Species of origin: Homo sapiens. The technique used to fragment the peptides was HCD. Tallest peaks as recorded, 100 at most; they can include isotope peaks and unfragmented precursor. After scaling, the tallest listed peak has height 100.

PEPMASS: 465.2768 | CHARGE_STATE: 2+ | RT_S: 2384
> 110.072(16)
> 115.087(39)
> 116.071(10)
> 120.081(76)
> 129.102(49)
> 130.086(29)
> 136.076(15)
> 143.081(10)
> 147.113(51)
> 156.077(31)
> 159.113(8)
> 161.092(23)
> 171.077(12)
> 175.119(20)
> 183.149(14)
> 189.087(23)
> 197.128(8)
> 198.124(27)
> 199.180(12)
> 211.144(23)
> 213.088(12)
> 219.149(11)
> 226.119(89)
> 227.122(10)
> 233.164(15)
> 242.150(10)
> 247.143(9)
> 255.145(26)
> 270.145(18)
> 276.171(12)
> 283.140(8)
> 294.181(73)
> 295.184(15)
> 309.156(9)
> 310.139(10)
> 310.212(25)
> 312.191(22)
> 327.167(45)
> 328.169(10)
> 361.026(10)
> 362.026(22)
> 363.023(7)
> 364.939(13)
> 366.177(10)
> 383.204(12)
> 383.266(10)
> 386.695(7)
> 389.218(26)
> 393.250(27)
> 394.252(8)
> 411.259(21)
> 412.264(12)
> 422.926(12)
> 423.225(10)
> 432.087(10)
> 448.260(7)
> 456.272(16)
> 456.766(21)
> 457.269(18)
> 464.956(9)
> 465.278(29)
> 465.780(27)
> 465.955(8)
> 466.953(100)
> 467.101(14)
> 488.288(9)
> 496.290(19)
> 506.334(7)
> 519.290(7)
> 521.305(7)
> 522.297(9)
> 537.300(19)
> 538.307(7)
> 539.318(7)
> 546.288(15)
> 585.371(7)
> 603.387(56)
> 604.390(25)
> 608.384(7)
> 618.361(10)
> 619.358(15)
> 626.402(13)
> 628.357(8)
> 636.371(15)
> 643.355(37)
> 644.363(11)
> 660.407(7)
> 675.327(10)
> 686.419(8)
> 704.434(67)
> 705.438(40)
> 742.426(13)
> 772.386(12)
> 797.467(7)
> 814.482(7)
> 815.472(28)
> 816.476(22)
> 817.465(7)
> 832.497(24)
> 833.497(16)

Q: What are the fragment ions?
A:
147.113: y1 +K
294.181: y2 +F
393.250: y3 +V
506.334: y4 +L
603.387: y5 +P
704.434: y6 +T
832.497: y7 +Q
226.119: b2 +PQ
327.167: b3 +T
537.300: b5 +PL
636.371: b6 +V
129.102: y1-H2O
130.086: y1-NH3
276.171: y2-H2O
686.419: y6-H2O
814.482: y7-H2O
815.472: y7-NH3
309.156: b3-H2O
310.139: b3-NH3
519.290: b5-H2O
618.361: b6-H2O
198.124: a2
456.272: p-H2O(2+)
456.766: p-NH3(2+)
465.278: p(2+)
183.149: int PL-CO
211.144: int PL
219.149: int VF-CO
247.143: int VF
310.212: int PLV
312.191: int TPL
411.259: int TPLV
120.081: immonium F
227.122: b2 13C
295.184: y2 13C
328.169: b3 13C
394.252: y3 13C
412.264: int TPLV 13C
457.269: p-NH3(2+) 13C
465.780: p(2+) 13C
538.307: b5 13C
604.390: y5 13C
705.438: y6 13C
816.476: y7-NH3 13C
833.497: y7 13C

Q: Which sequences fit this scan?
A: {"PQTPLVFK": "99%"}

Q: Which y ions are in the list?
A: y1, y2, y3, y4, y5, y6 and y7.

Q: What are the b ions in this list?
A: b2, b3, b5 and b6.

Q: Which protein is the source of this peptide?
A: Presequence protease, mitochondrial (PITRM1, Q5JRX3), residues 192 to 199.